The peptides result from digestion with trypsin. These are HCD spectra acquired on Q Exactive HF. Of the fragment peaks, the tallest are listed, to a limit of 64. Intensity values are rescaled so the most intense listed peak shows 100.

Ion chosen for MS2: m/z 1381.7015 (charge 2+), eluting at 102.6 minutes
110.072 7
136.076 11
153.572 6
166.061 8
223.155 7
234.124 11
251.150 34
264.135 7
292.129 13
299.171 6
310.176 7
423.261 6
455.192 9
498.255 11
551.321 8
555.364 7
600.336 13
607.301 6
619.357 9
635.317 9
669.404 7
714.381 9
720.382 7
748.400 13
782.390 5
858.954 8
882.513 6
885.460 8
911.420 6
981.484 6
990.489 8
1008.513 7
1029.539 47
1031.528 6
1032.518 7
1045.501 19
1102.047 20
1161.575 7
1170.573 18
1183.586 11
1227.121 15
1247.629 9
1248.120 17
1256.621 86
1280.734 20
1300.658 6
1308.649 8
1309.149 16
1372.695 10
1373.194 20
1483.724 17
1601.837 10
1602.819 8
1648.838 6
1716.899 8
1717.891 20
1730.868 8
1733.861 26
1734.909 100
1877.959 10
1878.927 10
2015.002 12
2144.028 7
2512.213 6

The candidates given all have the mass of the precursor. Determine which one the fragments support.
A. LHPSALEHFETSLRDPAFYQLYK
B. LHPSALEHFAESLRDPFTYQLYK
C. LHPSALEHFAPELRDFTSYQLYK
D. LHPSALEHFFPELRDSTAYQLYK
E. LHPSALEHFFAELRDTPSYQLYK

A

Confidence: high, 99%
Peaks accounted for: 110.072 immonium H, 136.076 immonium Y, 223.155 a2, 251.150 b2, 264.135 int YQ-28, 292.129 int YQ, 310.176 y2, 423.261 y3, 498.255 int PSALE, 551.321 y4, 619.357 b6, 635.317 int PSALEH, 714.381 y5, 748.400 b7, 885.460 b8, 1029.539 y8, 1032.518 b9, 1161.575 b10, 1170.573 b20(2+), 1227.121 b21(2+), 1247.629 y21-18(2+), 1248.120 y21-17(2+), 1256.621 y21(2+), 1300.658 y10, 1308.649 b22(2+), 1309.149 b22(2+) 13C, 1372.695 prec-18(2+), 1373.194 prec-17(2+), 1601.837 y13, 1730.868 y14, 1733.861 b15, 1877.959 y15, 2015.002 y16, 2144.028 y17, 2512.213 y21